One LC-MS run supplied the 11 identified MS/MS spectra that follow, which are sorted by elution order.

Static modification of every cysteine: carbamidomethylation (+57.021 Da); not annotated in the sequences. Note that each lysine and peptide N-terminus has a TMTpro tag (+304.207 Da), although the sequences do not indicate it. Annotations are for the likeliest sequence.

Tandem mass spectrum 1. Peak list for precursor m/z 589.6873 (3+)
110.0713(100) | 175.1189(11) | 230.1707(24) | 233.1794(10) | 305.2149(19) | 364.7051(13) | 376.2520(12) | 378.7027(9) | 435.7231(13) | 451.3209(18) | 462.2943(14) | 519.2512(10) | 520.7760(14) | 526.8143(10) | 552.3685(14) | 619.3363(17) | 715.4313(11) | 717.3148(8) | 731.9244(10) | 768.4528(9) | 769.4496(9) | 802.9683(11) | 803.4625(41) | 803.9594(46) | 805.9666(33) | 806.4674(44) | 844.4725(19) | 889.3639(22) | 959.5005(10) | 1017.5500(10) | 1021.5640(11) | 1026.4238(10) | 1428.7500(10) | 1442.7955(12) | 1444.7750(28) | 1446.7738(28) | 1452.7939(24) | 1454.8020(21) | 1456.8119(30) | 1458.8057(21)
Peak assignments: y1 (451.3209); y2 (552.3685); y3 (715.4313); y4 (844.4725); y5 (959.5005); b1 (376.2520); b3++ (462.2943); b4++ (526.8143); intact tag (305.2149)
Putative peptide: AKDEYTK [good]
Precursor mass error: +0.3 ppm
Bond coverage: 6 of 6

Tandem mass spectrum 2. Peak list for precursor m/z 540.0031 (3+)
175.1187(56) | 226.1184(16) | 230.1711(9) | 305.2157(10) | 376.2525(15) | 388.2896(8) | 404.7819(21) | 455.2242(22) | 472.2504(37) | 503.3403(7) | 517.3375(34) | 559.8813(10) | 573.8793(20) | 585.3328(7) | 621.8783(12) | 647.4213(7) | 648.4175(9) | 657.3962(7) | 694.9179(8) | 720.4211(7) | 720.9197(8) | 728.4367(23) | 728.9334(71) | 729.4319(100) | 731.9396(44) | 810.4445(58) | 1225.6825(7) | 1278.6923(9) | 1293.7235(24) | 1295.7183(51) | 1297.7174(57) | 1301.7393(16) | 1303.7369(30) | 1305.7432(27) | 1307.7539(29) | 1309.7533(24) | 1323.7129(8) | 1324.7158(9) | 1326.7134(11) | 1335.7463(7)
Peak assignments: y1 (175.1187); y4 (472.2504); y5 (585.3328); y7 (810.4445); y8++ (621.8783); b1 (376.2525); b2++ (404.7819); b4++ (517.3375); b5++ (573.8793); y4-NH3 (455.2242); intact tag (305.2157)
Putative peptide: AKPQIPAER [firm]
Precursor mass error: +1.0 ppm
Bond coverage: 5 of 8

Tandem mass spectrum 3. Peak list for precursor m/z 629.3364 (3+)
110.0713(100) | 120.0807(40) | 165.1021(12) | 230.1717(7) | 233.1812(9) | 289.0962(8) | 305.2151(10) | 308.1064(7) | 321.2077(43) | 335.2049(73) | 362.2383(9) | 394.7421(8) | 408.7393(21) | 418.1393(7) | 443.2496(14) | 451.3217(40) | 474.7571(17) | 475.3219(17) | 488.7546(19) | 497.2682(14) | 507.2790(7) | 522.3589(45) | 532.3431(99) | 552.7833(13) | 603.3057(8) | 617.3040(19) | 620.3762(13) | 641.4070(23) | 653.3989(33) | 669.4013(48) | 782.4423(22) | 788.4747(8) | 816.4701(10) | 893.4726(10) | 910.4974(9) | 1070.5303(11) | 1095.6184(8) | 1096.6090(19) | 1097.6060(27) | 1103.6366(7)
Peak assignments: y1 (451.3217); y2 (522.3589); y3 (653.3989); y4 (782.4423); y5 (910.4974); y6 (1070.5303); b1 (362.2383); b2 (475.3219); b3 (532.3431); b4 (669.4013); b4++ (335.2049); b5 (816.4701); b5++ (408.7393); b6++ (488.7546); b7++ (552.7833); b8++ (617.3040); y5-NH3 (893.4726); a4 (641.4070); a5 (788.4747); internal CQ (289.0962); internal FC (308.1064); internal CQE (418.1393); immonium H (110.0713); immonium F (120.0807); intact tag (305.2151)
Putative peptide: GIGHFCQEMAK [firm]
Precursor mass error: +2.0 ppm
Bond coverage: 10 of 10

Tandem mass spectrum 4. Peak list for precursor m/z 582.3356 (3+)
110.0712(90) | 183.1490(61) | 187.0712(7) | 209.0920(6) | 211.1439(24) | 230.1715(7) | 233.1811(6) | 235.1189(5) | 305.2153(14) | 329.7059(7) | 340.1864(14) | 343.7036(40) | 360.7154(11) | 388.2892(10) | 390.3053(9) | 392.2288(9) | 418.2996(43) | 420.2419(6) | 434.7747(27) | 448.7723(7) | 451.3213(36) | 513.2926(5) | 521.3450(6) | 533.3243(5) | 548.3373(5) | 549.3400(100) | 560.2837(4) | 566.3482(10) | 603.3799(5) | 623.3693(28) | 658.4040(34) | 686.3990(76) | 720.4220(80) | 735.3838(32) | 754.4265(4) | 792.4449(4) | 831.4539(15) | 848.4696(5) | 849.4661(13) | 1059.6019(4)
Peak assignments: y1 (451.3213); y2 (566.3482); y3 (623.3693); y4 (720.4220); y4++ (360.7154); y5 (849.4661); y7 (1059.6019); b1 (418.2996); b2 (549.3400); b3 (686.3990); b3++ (343.7036); b4++ (392.2288); b5++ (448.7723); b6++ (513.2926); y2-H2O (548.3373); y5-H2O (831.4539); a1 (390.3053); a2 (521.3450); a3 (658.4040); internal PI-CO (183.1490); internal PI (211.1439); internal HP (235.1189); internal PIE (340.1864); immonium H (110.0712); intact tag (305.2153)
Putative peptide: LMHPIEPGDK [firm]
Precursor mass error: +0.6 ppm
Bond coverage: 9 of 9

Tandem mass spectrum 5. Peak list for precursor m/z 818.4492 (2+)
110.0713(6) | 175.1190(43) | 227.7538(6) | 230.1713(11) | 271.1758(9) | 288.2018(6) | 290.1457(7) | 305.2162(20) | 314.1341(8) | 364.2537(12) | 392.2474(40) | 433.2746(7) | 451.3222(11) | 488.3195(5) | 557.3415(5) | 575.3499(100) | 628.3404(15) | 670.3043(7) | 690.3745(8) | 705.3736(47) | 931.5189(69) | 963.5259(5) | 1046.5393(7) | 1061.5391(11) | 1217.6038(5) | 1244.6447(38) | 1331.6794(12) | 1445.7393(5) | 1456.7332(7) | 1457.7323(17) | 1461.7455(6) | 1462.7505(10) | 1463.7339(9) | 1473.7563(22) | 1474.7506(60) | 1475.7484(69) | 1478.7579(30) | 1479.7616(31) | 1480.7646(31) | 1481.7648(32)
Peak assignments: y1 (175.1190); y2 (288.2018); y4 (488.3195); y5 (575.3499); y6 (690.3745); y8 (931.5189); y9 (1046.5393); y11 (1244.6447); b1 (392.2474); b4 (705.3736); b7 (1061.5391); y2-NH3 (271.1758); y5-H2O (557.3415); b9-H2O (1217.6038); b10-NH3 (1331.6794); a1 (364.2537); internal PTD (314.1341); internal PTDIQD (670.3043); intact tag (305.2162)
Putative peptide: SPTDIQDSSIIR [firm]
Precursor mass error: +2.3 ppm
Bond coverage: 8 of 11

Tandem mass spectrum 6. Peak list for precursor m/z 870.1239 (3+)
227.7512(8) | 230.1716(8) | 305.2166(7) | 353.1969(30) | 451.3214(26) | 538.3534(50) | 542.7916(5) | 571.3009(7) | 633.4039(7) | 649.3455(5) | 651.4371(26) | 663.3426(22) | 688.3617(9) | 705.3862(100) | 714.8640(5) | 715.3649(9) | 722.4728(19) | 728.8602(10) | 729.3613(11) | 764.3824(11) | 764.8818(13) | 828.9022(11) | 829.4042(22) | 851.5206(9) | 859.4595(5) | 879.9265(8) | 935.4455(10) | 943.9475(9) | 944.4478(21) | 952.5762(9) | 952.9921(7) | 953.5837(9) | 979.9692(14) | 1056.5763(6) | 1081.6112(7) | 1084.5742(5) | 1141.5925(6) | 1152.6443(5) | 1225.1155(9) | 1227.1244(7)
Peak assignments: y1 (451.3214); y2 (538.3534); y3 (651.4371); y4 (722.4728); y5 (851.5206); y7 (1081.6112); y8 (1152.6443); b3 (705.3862); b3++ (353.1969); b5 (859.4595); b8 (1084.5742); b8++ (542.7916); b9 (1141.5925); b9++ (571.3009); b11++ (663.3426); b12++ (728.8602); b13++ (764.3824); b14++ (828.9022); b16++ (943.9475); b3-NH3 (688.3617); a8 (1056.5763); intact tag (305.2166); b12++ M+1 (729.3613); b13++ M+1 (764.8818)
Putative peptide: REDPGPGAGPSMAETEALSK [firm]
Precursor mass error: +1.5 ppm
Bond coverage: 13 of 19

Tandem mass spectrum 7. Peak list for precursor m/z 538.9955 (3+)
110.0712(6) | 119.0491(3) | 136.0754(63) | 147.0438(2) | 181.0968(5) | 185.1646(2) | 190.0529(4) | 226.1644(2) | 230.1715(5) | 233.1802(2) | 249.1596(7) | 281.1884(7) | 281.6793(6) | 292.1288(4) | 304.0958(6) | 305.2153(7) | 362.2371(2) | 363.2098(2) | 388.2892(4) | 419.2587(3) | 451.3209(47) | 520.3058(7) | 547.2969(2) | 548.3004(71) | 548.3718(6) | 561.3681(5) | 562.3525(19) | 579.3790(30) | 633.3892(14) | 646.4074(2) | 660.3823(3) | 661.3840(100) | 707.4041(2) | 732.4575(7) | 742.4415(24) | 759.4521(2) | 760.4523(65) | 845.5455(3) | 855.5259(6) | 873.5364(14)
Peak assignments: y1 (451.3209); y1++ (226.1644); y2 (579.3790); y3 (742.4415); y4 (855.5259); b1 (362.2371); b2 (419.2587); b3 (548.3004); b4 (661.3840); b5 (760.4523); b6 (873.5364); y2-H2O (561.3681); y2-NH3 (562.3525); y2-NH3++ (281.6793); y3-NH3++ (363.2098); a3 (520.3058); a4 (633.3892); a5 (732.4575); a6 (845.5455); internal YQ (292.1288); immonium Y (136.0754); intact tag (305.2153)
Putative peptide: GGEIVLYQK [firm]
Precursor mass error: +0.5 ppm
Bond coverage: 8 of 8

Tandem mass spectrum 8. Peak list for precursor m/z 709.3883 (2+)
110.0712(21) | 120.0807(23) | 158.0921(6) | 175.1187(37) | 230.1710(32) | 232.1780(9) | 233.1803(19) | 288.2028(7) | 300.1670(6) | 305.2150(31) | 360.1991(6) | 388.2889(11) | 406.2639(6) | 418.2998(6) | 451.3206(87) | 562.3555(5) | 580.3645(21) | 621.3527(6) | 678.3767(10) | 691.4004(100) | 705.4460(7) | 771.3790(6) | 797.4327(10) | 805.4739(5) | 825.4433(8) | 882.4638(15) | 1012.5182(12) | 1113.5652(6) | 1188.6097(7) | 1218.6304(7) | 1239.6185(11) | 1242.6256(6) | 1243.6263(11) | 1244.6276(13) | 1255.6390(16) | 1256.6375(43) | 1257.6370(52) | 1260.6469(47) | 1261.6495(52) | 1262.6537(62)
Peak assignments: y1 (175.1187); y2 (288.2028); y7 (797.4327); y9 (1012.5182); b1 (406.2639); b3 (621.3527); b4 (678.3767); b5 (825.4433); b6 (882.4638); y1-NH3 (158.0921); immonium F (120.0807); intact tag (305.2150)
Putative peptide: TSQGFGFTLR [good]
Precursor mass error: -4.6 ppm
Bond coverage: 7 of 9

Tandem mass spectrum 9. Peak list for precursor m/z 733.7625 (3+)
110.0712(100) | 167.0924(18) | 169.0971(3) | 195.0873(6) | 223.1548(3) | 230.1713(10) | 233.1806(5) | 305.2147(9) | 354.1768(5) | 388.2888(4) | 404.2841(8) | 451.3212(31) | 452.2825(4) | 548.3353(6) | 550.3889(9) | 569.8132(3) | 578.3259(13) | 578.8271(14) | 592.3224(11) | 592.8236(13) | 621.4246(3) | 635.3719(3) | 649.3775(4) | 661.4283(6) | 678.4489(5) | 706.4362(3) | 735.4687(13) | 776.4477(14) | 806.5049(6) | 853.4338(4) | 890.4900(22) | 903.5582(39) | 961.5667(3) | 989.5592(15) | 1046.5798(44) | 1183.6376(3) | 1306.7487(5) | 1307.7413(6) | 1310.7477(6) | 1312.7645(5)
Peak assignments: y1 (451.3212); y2 (550.3889); y3 (621.4246); y4 (678.4489); y5 (735.4687); y6 (806.5049); y7 (903.5582); y7++ (452.2825); b1 (404.2841); b3 (548.3353); b5 (776.4477); b6 (890.4900); b7 (989.5592); b8 (1046.5798); b9 (1183.6376); b9++ (592.3224); a7 (961.5667); internal GH-CO (167.0924); internal PA (169.0971); internal GH (195.0873); internal PAGGA (354.1768); immonium H (110.0712); intact tag (305.2147); b9++ M+1 (592.8236)
Putative peptide: VGSLDNVGHLPAGGAVK [firm]
Precursor mass error: -0.5 ppm
Bond coverage: 14 of 16

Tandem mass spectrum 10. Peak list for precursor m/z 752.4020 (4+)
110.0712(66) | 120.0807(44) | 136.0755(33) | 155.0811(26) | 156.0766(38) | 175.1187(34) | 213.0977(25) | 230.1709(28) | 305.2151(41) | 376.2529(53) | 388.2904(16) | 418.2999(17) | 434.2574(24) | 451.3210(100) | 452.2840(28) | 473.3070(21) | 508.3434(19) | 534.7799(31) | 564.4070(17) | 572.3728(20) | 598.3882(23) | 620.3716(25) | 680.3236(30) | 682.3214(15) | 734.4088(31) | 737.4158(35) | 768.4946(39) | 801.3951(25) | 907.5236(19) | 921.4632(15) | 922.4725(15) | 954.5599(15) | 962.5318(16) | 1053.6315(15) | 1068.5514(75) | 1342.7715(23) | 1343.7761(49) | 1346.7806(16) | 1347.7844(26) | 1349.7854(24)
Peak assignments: y1 (175.1187); y8 (801.3951); y11 (1068.5514); y11++ (534.7799); b1 (376.2529); b2 (473.3070); b3 (620.3716); b4 (734.4088); immonium F (120.0807); intact tag (305.2151)
Putative peptide: APFNQEGQSTGPPPLIPGLGQQGAQGR [good]
Precursor mass error: +4.8 ppm
Bond coverage: 7 of 26

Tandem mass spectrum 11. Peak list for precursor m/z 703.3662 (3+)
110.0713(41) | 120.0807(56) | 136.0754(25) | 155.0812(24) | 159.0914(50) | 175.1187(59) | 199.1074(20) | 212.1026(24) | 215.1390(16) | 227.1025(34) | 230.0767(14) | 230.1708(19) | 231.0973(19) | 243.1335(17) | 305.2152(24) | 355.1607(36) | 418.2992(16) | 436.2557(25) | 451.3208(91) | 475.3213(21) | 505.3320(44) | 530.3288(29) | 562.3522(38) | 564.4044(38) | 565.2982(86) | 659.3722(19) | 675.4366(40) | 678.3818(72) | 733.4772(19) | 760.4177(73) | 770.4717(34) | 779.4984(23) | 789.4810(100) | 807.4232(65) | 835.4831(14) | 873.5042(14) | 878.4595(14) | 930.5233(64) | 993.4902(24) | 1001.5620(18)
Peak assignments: y1 (175.1187); y4 (530.3288); y5 (659.3722); y6 (760.4177); y7 (873.5042); y8 (930.5233); y9 (1001.5620); b1 (436.2557); b2 (565.2982); b3 (678.3818); b4 (807.4232); b5 (878.4595); b6 (993.4902); intact tag (305.2152)
Putative peptide: MELEADNAGITEILER [firm]
Precursor mass error: -1.1 ppm
Bond coverage: 13 of 15

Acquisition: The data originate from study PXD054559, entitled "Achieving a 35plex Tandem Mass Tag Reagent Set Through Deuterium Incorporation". Sample origin: Homo sapiens. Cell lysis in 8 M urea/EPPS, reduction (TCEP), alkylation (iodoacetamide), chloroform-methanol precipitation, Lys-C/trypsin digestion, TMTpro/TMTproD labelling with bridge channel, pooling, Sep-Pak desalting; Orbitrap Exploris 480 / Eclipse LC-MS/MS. The sample: material: cells. Protease for the digest: trypsin. Fragmentation was done with HCD.